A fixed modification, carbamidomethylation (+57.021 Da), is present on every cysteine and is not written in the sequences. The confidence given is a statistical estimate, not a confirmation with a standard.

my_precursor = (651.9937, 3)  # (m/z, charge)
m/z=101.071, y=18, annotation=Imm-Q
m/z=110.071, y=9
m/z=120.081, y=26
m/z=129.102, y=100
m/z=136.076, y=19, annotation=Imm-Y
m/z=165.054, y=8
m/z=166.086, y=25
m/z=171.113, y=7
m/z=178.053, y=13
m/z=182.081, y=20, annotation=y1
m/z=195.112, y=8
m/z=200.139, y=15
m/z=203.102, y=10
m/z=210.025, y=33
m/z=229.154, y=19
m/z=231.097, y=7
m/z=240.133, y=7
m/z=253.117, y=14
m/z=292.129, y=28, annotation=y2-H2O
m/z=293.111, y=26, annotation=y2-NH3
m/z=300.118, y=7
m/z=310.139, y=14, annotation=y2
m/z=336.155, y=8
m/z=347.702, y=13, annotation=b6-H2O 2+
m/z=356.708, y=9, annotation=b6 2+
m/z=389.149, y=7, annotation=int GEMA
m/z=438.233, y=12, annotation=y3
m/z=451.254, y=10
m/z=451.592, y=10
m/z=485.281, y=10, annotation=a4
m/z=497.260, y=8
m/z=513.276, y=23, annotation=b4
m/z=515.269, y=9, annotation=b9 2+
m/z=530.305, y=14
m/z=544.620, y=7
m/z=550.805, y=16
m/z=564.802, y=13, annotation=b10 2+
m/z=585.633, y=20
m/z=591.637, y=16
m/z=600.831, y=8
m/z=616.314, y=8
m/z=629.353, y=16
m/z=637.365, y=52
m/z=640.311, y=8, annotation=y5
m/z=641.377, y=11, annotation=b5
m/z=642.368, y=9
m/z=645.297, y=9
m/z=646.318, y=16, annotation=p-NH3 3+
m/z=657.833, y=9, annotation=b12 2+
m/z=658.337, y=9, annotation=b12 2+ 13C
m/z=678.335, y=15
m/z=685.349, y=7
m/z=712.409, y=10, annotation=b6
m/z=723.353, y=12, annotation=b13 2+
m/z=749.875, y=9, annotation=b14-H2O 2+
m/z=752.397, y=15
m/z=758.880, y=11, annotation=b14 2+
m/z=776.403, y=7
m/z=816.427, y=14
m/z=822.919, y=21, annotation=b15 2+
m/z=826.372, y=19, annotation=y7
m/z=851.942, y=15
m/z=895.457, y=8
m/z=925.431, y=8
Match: RENIKASTEVGEMAKQY (0.99)
Mods: none
Elemental formula: C82H136N24O29S
Calculated monoisotopic mass: 1952.9626 Da
Protein match: Adenylate kinase 4, mitochondrial (AK4, P27144)
Measured neutral mass: 1952.959 Da
Order not shown by the fragments: R1-I4, S7-E9, G11-E12

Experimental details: Species: Homo sapiens. Conditions of this sample: material: prefrontal cortex, sarkosyl-insoluble filament extract; clinical group: FTLD-TDP type C; extract: sarkosyl-insoluble, chymotrypsin digest; fraction: 2. Enzyme used for proteolysis: chymotrypsin. Measured on Q Exactive Plus (HCD).